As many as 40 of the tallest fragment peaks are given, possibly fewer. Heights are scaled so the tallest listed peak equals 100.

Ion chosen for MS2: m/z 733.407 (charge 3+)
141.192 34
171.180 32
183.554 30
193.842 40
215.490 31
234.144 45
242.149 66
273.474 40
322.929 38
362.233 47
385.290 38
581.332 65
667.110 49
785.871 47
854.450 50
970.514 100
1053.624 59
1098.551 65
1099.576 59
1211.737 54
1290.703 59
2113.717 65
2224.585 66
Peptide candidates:
- QLTEELAAMKQILVKMHSK (toss-up, 60%)
- something unlisted (toss-up, 40%)
Measured neutral mass: 2197.199 Da
Peak identities:
234.144 → y2
1211.737 → y10
242.149 → b2
970.514 → y17-NH3(2+)
1098.551 → b10-NH3

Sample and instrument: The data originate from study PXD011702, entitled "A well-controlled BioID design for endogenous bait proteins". Organism of origin: Homo sapiens. Experimental condition: strain: HCT116; material: cells; treatment: doxorubicin and biotin; dose: doxorubicin 1 µM; biotin 50 µM; time: 24 h; medium: McCoy's 5A with dialyzed FBS; extract: streptavidin enrichment of biotinylated proteins. The protease here was trypsin. Analysis was carried out on Q Exactive. Where isotope peaks gave a fragment's charge, it was converted to its singly charged m/z.